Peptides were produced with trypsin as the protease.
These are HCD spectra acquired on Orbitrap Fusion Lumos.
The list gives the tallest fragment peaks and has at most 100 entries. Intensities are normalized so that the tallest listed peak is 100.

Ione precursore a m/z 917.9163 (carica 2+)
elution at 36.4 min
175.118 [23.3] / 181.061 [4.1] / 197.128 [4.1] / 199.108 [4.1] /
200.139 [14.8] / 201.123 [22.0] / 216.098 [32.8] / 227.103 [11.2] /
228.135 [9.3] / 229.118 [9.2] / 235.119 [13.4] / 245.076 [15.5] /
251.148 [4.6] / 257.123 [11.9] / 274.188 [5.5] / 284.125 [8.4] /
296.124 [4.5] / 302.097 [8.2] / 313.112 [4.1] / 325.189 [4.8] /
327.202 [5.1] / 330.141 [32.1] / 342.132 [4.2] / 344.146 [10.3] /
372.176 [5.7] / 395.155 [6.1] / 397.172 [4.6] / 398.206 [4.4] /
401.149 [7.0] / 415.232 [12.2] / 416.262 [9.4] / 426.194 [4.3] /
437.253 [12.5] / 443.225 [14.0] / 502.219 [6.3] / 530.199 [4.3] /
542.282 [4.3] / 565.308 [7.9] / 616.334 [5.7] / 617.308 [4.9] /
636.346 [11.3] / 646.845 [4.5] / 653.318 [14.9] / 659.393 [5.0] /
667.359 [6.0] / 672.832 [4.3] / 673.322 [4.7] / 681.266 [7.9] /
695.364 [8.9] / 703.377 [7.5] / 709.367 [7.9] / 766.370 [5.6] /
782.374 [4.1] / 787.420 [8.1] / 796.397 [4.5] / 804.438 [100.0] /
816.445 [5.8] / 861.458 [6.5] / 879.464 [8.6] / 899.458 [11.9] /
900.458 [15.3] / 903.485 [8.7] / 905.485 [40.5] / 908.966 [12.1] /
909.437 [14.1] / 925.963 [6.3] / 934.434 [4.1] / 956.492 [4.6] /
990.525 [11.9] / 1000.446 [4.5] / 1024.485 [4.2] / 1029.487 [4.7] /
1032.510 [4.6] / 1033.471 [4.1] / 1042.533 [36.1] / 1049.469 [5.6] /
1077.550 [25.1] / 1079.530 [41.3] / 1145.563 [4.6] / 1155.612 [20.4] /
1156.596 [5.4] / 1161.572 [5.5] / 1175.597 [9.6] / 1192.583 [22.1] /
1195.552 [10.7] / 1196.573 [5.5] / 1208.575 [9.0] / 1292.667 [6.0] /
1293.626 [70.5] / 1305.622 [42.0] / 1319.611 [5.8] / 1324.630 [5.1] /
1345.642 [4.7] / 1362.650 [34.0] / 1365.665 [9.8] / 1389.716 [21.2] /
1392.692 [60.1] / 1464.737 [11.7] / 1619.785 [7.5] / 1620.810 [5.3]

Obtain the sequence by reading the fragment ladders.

Precursor: m/z 917.9163; charge: 2+; neutral mass: 1833.818 Da.

y ions in order from the C-terminus, measured from water plus a proton (19.018):
y1 175.118: +156.100 = R
y2 274.188: +99.070 = V
y3 437.253: +163.065 = Y
y4 565.308: +128.055 = Q
y5 636.346: +71.038 = A
y7 804.438: +168.092 = a gap, perhaps A + P
y8 905.485: +101.047 = T
y 1079.530: +174.045 = a mass that would fit S + S
y 1208.575: +129.045 = E
y 1305.622: +97.047 = P
y 1362.650: +57.028 = G
From: last y ion; to: whole peptide (MH+); difference: 472.18 = a stretch of undetermined residues

b ladder, read from the N-terminal end, beginning with a proton (1.007):
b2 229.118: +228.111 = a gap, perhaps D + L/I, or E + V, or M + P
b3 344.146: +115.028 = D

Given the precursor mass, the b ion at 344.146 and the y ion at 1362.650 break bonds that are 129.04 apart: E

Sequence with mass gaps: [gap 228.111]DEGPE[gap 174.045]T[gap 168.092]AQYVR.

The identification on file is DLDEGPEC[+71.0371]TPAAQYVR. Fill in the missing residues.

228.111 = DL (calculated 228.111)
174.045 = C[+71.0371] (calculated 174.046)
168.092 = PA (calculated 168.090)
Whole peptide: calculated 1833.820 Da, measured 1833.818.

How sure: 0.90
Fragment assignments:
175.12	y1
274.19	y2
437.25	y3
565.31	y4
636.35	y5
804.44	y7
905.49	y8
1079.53	y9
1208.58	y10
1305.62	y11
653.32	y11^2
1362.65	y12
229.12	b2
344.15	b3
201.12	a2
284.13	int. EGP
302.10	int. DEG
401.15	int. PEC[+71.0371]